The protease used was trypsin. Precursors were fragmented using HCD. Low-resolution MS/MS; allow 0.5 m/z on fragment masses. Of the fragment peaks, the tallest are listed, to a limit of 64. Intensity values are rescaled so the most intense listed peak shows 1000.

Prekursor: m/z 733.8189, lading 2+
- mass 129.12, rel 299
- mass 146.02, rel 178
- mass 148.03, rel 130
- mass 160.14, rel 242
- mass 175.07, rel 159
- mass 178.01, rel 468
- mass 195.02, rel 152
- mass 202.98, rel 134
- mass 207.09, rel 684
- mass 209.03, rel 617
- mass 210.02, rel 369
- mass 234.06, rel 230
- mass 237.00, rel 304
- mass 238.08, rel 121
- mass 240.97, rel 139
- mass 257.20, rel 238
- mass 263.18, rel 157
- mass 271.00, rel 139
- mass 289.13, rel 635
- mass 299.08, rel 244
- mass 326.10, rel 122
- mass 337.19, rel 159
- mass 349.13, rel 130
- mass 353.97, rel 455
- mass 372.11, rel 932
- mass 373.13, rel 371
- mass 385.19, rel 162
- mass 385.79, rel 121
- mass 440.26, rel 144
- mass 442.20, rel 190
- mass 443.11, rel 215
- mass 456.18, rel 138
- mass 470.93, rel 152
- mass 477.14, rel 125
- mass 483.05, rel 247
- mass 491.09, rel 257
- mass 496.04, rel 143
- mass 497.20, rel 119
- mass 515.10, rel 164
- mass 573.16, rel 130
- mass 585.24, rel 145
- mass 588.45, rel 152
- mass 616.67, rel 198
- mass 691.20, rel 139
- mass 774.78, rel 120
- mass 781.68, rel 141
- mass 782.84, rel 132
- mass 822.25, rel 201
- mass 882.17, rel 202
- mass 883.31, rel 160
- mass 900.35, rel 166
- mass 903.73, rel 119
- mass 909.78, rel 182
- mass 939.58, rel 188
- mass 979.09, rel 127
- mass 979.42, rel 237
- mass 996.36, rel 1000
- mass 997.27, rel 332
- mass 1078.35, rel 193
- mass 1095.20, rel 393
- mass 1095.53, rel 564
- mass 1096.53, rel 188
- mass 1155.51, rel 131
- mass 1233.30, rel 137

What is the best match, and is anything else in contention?
SFHVNFEDSDNR
Confidence in the match: 0.99
Lower-ranked matches: none

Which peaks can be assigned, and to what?
- 175.07: y1
- 207.09: a2
- 289.13: y2
- 353.97: b3-18
- 372.11: b3
- 443.11: a4
- 491.09: y4
- 585.24: b5
- 616.67: y10^2
- 882.17: y7
- 979.42: y8-17
- 996.36: y8
- 997.27: y8 13C
- 1078.35: y9-17
- 1095.53: y9
- 1096.53: y9 13C

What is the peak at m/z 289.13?
Assignment for m/z 289.13: y2, i.e. the last 2 residues (NR), charge 1+.

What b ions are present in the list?
b3 and b5.